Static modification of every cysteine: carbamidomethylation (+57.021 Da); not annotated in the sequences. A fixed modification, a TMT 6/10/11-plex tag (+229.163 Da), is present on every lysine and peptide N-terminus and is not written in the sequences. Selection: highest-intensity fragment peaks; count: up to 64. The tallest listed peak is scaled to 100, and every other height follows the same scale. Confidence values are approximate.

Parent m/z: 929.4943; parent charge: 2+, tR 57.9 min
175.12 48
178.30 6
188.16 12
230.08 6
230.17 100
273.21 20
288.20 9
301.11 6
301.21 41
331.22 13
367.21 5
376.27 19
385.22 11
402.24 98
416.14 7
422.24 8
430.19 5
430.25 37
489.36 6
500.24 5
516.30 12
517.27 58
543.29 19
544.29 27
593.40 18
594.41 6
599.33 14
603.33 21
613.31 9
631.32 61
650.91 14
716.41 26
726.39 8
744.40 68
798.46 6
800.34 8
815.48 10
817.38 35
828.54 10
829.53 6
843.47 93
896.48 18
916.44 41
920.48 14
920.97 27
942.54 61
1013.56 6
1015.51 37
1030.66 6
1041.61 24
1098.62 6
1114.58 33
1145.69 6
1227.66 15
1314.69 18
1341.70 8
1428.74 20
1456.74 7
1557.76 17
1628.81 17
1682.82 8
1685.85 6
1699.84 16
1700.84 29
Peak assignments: 175.12 y1+ +R; 288.20 y2+ +L; 402.24 y3+ +N; 517.27 y4+ +D; 817.38 y8+; 916.44 y9+ +V; 1015.51 y10+ +V; 1114.58 y11+ +V; 1227.66 y12+ +L; 1314.69 y13+ +S; 1428.74 y14+ +N; 1557.76 y15+ +E; 301.21 b1+ +A; 430.25 b2+ +E; 544.29 b3+ +N; 631.32 b4+ +S; 744.40 b5+ +L; 843.47 b6+ +V; 942.54 b7+ +V; 1041.61 b8+ +V; 1341.70 b12+; 1456.74 b13+ +D; 385.22 y3-NH3+; 500.24 y4-NH3+; 800.34 y8-NH3+; 613.31 b4-H2O+; 726.39 b5-H2O+; 273.21 a1+; 516.30 a3+; 603.33 a4+; 716.41 a5+; 815.48 a6+; 920.48 p-H2O++; 920.97 p-NH3++; 230.08 internal-DN; 301.11 internal-GGAD; 416.14 internal-ADDN; 230.17 whole tag
Hits:
1. AENSLVVVGGADDNLR | 99%
Mods: only the fixed ones; Monoisotopic mass: 1856.9795 Da; Precursor error: -2.9 ppm; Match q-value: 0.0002; Observed mass: 1856.974 Da

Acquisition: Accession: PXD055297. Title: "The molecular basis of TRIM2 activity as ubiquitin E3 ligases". The study covers Homo sapiens and Mus musculus. Sample details: method: TMT isobaric labelling, high pH reversed-phase fractionation, nanoLC-MS/MS DDA; fraction: fraction 7. Digestion: trypsin. Fragmentation technique: HCD.